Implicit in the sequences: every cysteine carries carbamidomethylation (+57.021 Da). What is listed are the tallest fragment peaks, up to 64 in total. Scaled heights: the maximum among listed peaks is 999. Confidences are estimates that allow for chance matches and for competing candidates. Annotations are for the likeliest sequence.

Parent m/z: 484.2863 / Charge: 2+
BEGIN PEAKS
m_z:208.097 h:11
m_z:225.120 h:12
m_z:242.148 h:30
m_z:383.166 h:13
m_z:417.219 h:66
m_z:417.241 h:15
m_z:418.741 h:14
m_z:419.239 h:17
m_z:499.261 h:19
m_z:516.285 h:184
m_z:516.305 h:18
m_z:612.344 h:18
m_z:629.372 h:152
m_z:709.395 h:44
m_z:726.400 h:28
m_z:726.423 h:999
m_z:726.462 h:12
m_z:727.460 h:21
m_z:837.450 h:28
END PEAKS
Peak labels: y(3) = 417.219, y(4) = 516.285, y(5) = 629.372, y(6) = 726.423, b(2) = 242.148, y(4)-NH3 = 499.261, y(5)-NH3 = 612.344, y(6)-NH3 = 709.395, y(7)-NH3 = 837.450, b(2)-NH3 = 225.120
Proposed sequence: LQPLVNQR
P(correct): 50%
Other candidates: LQPIVNQR 50%
Observed mass: 966.558 Da

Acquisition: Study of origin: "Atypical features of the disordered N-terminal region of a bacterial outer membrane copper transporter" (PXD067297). The sample is from Caulobacter vibrioides NA1000. Recorded for this sample: strain: NA1000; medium: PYE. Cleavage enzyme: trypsin. Instrument = timsTOF Pro.